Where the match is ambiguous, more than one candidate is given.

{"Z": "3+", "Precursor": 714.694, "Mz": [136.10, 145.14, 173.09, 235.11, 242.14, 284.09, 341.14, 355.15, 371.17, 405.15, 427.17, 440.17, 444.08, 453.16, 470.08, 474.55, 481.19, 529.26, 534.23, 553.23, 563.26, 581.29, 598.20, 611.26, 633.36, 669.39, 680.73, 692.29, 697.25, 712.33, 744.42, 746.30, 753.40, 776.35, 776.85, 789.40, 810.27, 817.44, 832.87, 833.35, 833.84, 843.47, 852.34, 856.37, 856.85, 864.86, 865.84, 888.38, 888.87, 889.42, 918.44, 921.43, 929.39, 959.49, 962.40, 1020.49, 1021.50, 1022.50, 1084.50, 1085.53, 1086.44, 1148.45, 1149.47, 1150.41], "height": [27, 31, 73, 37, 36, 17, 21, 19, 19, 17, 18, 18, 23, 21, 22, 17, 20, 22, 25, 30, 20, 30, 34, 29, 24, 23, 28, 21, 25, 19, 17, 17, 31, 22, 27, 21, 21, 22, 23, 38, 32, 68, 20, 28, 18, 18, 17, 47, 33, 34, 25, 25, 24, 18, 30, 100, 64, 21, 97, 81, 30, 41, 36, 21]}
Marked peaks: 235.11 (y3 2+) | 598.20 (y4) | 697.25 (y5) | 810.27 (y6) | 1148.45 (y10) | 864.86 (y15 2+) | 929.39 (y16 2+) | 173.09 (b2) | 962.40 (y8-H2O) | 145.14 (a2) | 1149.47 (y10 M+1)
Shortlist:
* TAIQLNDTHPAVAIVEM[Oxidation]M[Oxidation]R | 98%
Formula: C90H152N26O30S2; Backbone bonds with an ion: 8 of 18; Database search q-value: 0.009; Protein: Alpha-1,4 glucan phosphorylase (Tery_3694, Q10YB9); Organism: Trichodesmium erythraeum; Order taken from the database: T1-A2, L5-H9, P10-A13, M17-R19

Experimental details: organism=Trichodesmium erythraeum IMS101. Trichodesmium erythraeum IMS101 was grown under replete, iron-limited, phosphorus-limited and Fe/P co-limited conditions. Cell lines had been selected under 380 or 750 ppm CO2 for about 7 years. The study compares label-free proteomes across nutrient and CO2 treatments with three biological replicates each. Recorded for this sample: strain: IMS101. Proteins were subjected to digestion with trypsin. Mass spectrometer used: Orbitrap Fusion. MS2 resolution: low (0.5 m/z tolerance).